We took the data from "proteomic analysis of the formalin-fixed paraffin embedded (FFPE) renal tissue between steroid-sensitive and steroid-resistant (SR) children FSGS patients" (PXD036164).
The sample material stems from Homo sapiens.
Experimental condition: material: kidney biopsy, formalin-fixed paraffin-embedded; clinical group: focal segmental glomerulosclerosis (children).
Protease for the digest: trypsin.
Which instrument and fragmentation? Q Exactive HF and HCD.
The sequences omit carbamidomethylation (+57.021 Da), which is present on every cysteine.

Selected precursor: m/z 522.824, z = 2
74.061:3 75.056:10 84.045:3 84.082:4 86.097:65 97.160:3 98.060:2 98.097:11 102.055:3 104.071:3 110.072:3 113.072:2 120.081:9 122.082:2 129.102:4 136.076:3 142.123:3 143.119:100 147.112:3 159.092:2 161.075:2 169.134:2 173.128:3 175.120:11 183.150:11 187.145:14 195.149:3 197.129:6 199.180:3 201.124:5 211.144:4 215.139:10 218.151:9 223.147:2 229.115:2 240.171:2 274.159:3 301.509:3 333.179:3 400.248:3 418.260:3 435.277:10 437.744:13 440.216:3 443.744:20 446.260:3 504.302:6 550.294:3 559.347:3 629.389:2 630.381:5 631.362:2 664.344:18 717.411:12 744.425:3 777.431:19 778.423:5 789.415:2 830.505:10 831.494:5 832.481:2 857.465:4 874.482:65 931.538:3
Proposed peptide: no confident match
Measured neutral mass: 1043.633 Da